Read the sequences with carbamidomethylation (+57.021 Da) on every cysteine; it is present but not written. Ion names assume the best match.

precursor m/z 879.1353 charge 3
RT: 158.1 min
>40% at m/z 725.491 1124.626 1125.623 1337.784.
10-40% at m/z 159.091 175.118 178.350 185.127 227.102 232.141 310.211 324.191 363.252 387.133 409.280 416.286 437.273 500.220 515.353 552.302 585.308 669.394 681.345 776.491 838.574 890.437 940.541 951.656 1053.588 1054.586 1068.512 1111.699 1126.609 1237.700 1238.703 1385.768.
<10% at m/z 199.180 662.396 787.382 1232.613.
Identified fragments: y4 (416.286), y5 (515.353), y7 (725.491), y7^2 (363.252), y8 (838.574), y9 (951.656), y10 (1111.699), y12 (1337.784), y12^2 (669.394), b3 (324.191), b4 (437.273), b5 (552.302), b6 (681.345), b10 (1068.512), a4 (409.280), internal EP (227.102), internal PLV (310.211), internal PEC (387.133), internal PECL (500.220)
Candidates, best first:
  (pyro)-QVLIDESTQATEPECLIPLVLGVK [high]
Mods: cyclisation to pyroglutamate on the N-terminus; Theoretical neutral mass: 2634.3826 Da; Matched intensity: 52%; Bond coverage: 12 of 23; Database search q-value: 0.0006; Protein match: Regulator of nonsense transcripts 1 homolog (UPF1, Q9FJR0); Measured neutral mass: 2634.384 Da; Residues whose order the peaks leave open: Q1-L3, S7-A10, T11-E12, P13-E14, P18-L19, L21-K24

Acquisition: The sample under study is from Arabidopsis thaliana. For digestion, trypsin was used.